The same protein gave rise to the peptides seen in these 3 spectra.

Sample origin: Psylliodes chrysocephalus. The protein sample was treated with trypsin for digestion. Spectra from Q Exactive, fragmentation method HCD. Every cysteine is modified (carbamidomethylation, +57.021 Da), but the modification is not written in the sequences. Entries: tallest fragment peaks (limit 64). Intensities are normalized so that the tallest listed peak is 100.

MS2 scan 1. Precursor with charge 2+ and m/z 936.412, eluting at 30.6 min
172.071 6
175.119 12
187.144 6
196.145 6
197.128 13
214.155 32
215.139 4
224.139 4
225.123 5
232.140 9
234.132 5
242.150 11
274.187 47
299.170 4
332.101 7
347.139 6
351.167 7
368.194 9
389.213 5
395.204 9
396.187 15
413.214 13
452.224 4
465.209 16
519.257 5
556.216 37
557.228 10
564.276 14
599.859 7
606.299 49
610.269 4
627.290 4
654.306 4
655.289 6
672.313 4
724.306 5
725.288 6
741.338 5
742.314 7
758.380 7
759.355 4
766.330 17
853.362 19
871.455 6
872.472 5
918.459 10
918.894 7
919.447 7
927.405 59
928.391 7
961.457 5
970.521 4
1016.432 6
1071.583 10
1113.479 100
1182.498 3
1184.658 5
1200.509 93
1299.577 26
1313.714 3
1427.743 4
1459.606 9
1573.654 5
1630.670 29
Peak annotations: 172.071 = internal GN, 175.119 = y(1), 214.155 = a(2), 224.139 = b(2)-H2O, 225.123 = b(2)-NH3, 232.140 = y(2), 242.150 = b(2), 299.170 = b(3), 332.101 = internal GNC, 347.139 = internal CVS, 395.204 = y(3), 396.187 = b(4)-NH3, 413.214 = b(4), 452.224 = y(4), 556.216 = b(5)-NH3, 606.299 = y(6), 654.306 = b(6)-H2O, 655.289 = b(6)-NH3, 672.313 = b(6), 741.338 = b(7)-H2O, 742.314 = b(7)-NH3, 766.330 = y(7), 853.362 = y(8), 927.405 = precursor-H2O++, 1016.432 = y(9), 1113.479 = y(10), 1182.498 = y(11)-H2O, 1200.509 = y(11), 1299.577 = y(12), 1459.606 = y(13), 1573.654 = y(14), 1630.670 = y(15)
First choice: QIGNCVSPYSCPGGYGR - very strong, 99%

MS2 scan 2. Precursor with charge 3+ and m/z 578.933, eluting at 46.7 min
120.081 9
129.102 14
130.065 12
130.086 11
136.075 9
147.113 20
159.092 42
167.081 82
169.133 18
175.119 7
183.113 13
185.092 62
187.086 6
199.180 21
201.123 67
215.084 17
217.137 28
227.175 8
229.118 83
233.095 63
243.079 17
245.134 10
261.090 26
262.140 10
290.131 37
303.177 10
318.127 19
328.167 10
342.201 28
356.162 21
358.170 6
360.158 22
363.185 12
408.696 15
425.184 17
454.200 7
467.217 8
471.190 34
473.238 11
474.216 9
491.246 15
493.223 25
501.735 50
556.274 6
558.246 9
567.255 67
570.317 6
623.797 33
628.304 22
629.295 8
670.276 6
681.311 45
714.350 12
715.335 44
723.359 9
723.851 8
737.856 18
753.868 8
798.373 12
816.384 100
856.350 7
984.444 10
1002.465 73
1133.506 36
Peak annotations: 129.102 = y(1)-H2O, 130.086 = y(1)-NH3, 147.113 = y(1), 159.092 = Imm-W, 201.123 = internal LD-CO, 217.137 = internal ML-CO, 229.118 = internal LD, 233.095 = a(2), 243.079 = b(2)-H2O, 245.134 = internal ML, 261.090 = b(2), 262.140 = y(2), 290.131 = internal MW-CO, 318.127 = internal MW, 342.201 = internal LDI, 356.162 = b(3)-H2O, 358.170 = y(6)++, 360.158 = internal MLD, 363.185 = y(3), 408.696 = y(7)++, 471.190 = b(4)-H2O, 473.238 = y(4)-H2O, 474.216 = y(4)-NH3, 491.246 = y(4), 493.223 = y(8)-NH3++, 501.735 = y(8)++, 558.246 = y(9)-H2O++, 567.255 = y(9)++, 623.797 = y(10)++, 628.304 = y(5), 681.311 = y(11)++, 715.335 = y(6), 737.856 = y(12)++, 798.373 = y(7)-H2O, 816.384 = y(7), 984.444 = y(8)-H2O, 1002.465 = y(8), 1133.506 = y(9)
First choice: EMLDIMWTSHQTDK - very strong, 99%

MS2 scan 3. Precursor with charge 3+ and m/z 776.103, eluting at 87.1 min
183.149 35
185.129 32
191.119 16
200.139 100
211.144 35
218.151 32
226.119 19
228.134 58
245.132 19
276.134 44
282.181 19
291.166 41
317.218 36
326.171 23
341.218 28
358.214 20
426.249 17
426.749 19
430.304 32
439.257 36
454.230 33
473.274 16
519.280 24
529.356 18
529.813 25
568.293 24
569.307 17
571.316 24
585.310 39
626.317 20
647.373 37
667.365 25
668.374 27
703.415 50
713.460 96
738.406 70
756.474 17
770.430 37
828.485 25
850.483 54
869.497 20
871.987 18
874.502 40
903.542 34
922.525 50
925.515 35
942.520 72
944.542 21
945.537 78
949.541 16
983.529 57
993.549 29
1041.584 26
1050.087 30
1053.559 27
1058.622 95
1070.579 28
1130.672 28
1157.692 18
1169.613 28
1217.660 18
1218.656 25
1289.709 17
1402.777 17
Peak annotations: 185.129 = internal LA, 200.139 = a(2), 228.134 = b(2), 291.166 = y(3), 341.218 = b(3), 426.249 = b(7)-H2O++, 473.274 = y(9)++, 519.280 = y(5), 529.813 = y(10)++, 585.310 = b(9)++, 647.373 = y(6), 770.430 = b(6), 869.497 = b(7), 871.987 = y(15)++, 874.502 = y(8), 945.537 = y(9), 983.529 = b(8), 993.549 = y(17)++, 1041.584 = y(10)-NH3, 1050.087 = y(18)++, 1053.559 = b(18)-NH3++, 1058.622 = y(10), 1157.692 = y(11), 1169.613 = b(9)
First choice: NLLDKWVNWVLANIKIDSGK - very strong, 99%
Probable second peptide in the scan: MILVNPSGIPLDQVFPAFLQK (3+), giving 245.132 = b(2), 358.214 = b(3), 703.415 = y(6), 850.483 = y(7), 925.515 = b(9), 1402.777 = y(12)

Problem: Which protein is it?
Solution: Glycoside hydrolase family protein 48 (PSYICH_LOCUS14187, A0A9P0DCZ3).

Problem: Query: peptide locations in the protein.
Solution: QIGNCVSPYSCPGGYGR (292-308), NLLDKWVNWVLANIKIDSGK (459-478), EMLDIMWTSHQTDK (534-547).

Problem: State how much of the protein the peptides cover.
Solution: 51 of 639 residues, which is 8%.